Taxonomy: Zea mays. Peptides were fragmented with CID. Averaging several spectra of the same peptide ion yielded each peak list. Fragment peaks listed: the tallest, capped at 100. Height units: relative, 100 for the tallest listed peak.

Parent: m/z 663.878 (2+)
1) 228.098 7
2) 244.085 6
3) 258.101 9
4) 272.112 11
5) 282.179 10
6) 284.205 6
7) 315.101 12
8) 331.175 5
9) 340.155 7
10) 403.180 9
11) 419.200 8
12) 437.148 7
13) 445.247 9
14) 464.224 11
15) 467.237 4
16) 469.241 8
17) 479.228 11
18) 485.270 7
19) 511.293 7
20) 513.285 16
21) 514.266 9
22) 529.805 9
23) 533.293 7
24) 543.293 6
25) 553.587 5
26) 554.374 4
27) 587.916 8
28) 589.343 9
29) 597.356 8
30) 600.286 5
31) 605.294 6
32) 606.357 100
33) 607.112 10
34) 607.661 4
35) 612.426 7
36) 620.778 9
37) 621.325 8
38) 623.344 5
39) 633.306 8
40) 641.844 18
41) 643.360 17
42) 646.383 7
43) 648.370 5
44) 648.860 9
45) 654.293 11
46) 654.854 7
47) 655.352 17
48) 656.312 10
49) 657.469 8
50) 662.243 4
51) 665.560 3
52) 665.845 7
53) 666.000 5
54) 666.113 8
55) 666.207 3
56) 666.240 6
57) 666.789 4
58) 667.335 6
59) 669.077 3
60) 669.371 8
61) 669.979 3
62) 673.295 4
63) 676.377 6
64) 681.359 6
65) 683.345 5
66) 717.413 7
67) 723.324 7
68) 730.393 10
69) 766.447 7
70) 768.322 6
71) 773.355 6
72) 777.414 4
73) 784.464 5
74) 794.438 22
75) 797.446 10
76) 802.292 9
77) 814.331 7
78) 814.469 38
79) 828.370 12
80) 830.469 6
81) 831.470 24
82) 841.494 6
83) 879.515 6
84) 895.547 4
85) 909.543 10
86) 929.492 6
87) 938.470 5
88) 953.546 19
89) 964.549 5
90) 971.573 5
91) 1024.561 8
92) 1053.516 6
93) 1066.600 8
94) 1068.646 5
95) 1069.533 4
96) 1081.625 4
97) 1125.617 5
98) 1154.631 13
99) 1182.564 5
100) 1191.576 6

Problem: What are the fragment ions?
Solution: 244.085 (b2) | 282.179 (internal PAL) | 340.155 (b3-NH3) | 403.180 (y4-NH3) | 485.270 (a4) | 513.285 (b4) | 533.293 (y5) | 597.356 (y11-H2O 2+) | 606.357 (y11 2+) | 646.383 (y6) | 654.854 (precursor-H2O 2+) | 655.352 (precursor-NH3 2+) | 681.359 (b6) | 717.413 (y7) | 766.447 (a7) | 777.414 (b7-NH3) | 794.438 (b7) | 797.446 (y8-NH3) | 814.469 (y8) | 953.546 (y9-NH3) | 964.549 (b9) | 1066.600 (y10-NH3)

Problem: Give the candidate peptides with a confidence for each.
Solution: {"DQLRPALIGTSR": "high"}